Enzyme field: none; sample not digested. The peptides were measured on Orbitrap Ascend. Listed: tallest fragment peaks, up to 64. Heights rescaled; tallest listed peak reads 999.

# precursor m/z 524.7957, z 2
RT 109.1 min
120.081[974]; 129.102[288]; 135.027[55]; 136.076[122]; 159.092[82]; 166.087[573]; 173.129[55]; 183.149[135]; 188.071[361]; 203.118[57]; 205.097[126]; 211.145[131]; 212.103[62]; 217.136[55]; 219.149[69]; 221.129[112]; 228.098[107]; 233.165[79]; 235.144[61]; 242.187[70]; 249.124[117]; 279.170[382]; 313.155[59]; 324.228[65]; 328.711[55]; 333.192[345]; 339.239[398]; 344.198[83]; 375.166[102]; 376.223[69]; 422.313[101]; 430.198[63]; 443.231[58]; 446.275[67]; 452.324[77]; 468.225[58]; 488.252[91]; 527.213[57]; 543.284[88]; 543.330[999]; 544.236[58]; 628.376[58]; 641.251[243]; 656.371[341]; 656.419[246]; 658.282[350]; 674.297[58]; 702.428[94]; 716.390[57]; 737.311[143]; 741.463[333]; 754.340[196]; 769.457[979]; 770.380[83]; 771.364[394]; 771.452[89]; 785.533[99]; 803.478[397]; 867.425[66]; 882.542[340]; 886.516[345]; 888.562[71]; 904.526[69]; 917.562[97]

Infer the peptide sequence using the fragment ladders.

Converting the precursor at m/z 524.7957 (2+) to neutral mass gives 1047.577 Da.

y series read C-terminus first; origin at water plus a proton (19.018):
y1 205.097: +186.079 = W
y2 333.192: +128.095 = K
y3 446.275: +113.083 = L/I
y4 543.330: +97.055 = P
y5 656.419: +113.089 = L/I
y6 803.478: +147.059 = F
y7 904.526: +101.048 = T
From the end of the y ladder to the whole peptide (MH+): 144.06 = a gap consistent with G + S

These singly charged ions give only part of the sequence: [144.06]TFLPLKW. L is written for L/I.

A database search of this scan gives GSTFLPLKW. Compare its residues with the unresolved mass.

The gap of 144.06 is GS, calculated 144.053.
Its calculated mass is 1047.575 Da, and the precursor gives 1047.577.

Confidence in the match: 0.99
Interpreted peaks:
mz,ion
120.081,immonium F
159.092,immonium W
205.097,y1
228.098,b3-H2O
324.228,internal LPL
328.711,y5++
333.192,y2
339.239,internal PLK
375.166,b4-H2O
446.275,y3
452.324,internal LPLK
488.252,b5-H2O
543.330,y4
656.419,y5
716.390,b7
803.478,y6
886.516,y7-H2O
904.526,y7